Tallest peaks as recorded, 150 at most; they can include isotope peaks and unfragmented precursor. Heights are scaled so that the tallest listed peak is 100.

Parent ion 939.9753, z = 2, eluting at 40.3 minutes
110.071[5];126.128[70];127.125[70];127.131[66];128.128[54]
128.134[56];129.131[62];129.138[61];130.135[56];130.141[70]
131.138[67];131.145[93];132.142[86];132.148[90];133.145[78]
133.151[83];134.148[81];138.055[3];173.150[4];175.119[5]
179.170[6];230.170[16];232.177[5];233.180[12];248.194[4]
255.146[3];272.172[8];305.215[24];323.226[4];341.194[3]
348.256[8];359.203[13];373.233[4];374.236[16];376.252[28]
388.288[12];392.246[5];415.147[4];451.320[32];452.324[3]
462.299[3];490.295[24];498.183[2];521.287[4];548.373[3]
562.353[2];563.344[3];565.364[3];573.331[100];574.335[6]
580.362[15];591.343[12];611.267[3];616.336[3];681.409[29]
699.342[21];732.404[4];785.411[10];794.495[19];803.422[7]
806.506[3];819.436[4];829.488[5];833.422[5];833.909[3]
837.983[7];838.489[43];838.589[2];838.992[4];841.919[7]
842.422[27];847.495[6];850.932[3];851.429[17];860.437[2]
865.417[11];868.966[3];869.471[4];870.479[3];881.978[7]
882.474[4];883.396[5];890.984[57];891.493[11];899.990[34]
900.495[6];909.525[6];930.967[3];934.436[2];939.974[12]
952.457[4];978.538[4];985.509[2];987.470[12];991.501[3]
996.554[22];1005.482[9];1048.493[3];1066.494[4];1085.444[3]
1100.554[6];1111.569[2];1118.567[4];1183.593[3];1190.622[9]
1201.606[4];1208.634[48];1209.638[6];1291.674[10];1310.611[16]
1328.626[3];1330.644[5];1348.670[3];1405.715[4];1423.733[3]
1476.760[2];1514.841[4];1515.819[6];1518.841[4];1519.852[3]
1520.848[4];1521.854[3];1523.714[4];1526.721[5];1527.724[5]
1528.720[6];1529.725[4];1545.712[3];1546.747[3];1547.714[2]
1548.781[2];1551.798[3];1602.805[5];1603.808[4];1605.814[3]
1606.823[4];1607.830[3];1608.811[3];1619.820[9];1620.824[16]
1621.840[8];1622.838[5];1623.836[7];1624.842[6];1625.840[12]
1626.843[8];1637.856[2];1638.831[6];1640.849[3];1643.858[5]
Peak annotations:
y1 +K[TMTpro] 451.32
y2 +E 580.36
y3 +T 681.41
y4 +I 794.50
y5 +D 909.53
y6 +S 996.55
y8 +PD 1208.63
b1 +[TMTpro]-A 376.25
b2 +N 490.30
b5 +T[Phospho]PD 883.40
b7 +SD 1085.44
y2-H2O 562.35
y6-H2O 978.54
y8-H2O 1190.62
y9-H3PO4 1291.67
y10-H3PO4 1405.72
b3-H3PO4 573.33
b5-H3PO4 785.41
b7-H3PO4 987.47
b8-H3PO4 1100.55
b9-H3PO4 1201.61
b10-H3PO4 1330.64
a1 348.26
a2 462.30
prec-H3PO4²⁺ 890.98
prec-H2O²⁺ 930.97
prec²⁺ 939.97
int. PDSD 415.15
tag ion 305.22
reporter ion 126.13
reporter ion 127.13
reporter ion 127.13
reporter ion 128.13
reporter ion 128.13
reporter ion 129.13
reporter ion 129.14
reporter ion 130.14
reporter ion 130.14
reporter ion 131.14
reporter ion 131.15
reporter ion 132.14
reporter ion 132.15
reporter ion 133.15
reporter ion 133.15
reporter ion 134.15
y1 iso1 452.32
b3-H3PO4 iso1 574.34
prec-H3PO4²⁺ iso1 891.49
y8 iso1 1209.64
Potential peptides:
  [TMTpro]-ANT[Phospho]PDSDITEK[TMTpro] (99%)
Modified residues: a TMTpro tag on the N-terminus, phosphorylation on T3 and a TMTpro tag on K11 | Calculated mass: 1877.9269 Da | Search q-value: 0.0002 | Protein's organism: Homo sapiens | Neutral mass: 1877.936 Da

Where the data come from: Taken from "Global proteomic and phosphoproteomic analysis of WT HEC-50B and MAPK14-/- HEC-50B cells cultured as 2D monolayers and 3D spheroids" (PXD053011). The sample analysed here came from Homo sapiens. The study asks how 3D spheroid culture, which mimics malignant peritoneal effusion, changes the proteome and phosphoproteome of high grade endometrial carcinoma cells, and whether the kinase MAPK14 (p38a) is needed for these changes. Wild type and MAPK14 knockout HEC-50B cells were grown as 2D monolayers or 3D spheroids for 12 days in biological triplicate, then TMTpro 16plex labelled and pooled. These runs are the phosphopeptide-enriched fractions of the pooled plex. Sample details: strain: HEC-50B; material: cells; time: 12 days culture; extract: phosphopeptides (Fe-NTA enrichment); mixed conditions: wild type and MAPK14 knockout, 2D monolayer and 3D spheroid; fraction: 4. For digestion, trypsin was used. Which instrument and fragmentation? Orbitrap Exploris 480 and HCD.